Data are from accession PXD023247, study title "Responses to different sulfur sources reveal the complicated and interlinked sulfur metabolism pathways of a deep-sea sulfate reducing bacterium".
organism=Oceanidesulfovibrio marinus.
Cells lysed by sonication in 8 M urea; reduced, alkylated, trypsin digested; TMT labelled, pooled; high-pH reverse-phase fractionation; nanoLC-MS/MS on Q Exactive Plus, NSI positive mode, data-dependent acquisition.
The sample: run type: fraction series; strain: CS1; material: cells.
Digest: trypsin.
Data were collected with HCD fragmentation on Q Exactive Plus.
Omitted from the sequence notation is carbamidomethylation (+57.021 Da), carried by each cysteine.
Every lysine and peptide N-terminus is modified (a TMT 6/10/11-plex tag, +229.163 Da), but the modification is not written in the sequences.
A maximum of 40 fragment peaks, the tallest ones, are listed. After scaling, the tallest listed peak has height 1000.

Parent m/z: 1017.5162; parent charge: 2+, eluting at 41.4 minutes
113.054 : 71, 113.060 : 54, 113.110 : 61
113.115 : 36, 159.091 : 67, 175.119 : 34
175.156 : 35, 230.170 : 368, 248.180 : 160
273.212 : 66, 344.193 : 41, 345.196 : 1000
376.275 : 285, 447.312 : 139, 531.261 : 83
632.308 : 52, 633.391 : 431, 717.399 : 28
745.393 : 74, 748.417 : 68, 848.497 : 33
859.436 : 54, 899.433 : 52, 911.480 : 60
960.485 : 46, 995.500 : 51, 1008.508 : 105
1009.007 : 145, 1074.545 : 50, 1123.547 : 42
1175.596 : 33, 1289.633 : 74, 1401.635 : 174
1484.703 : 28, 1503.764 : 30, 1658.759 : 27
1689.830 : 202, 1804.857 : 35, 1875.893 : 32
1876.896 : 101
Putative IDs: {"DGETINTYYDWAK": "firm, 99%"}
Monoisotopic mass: 2033.0148 Da | Intensity explained: 80% | Cleavages seen: 11 of 12 | Precursor neutral mass: 2033.018 Da
Interpreted peaks:
159.09,Imm-W
230.17,tag ion
345.20,b1
376.28,y1
447.31,y2
531.26,b3
632.31,b4
633.39,y3
717.40,a5
745.39,b5
748.42,y4
859.44,b6
911.48,y5
960.49,b7
1008.51,prec-18^2+
1009.01,prec-17^2+
1074.55,y6
1123.55,b8
1175.60,y7
1289.63,y8
1401.64,b10
1503.76,y10
1658.76,b12
1689.83,y12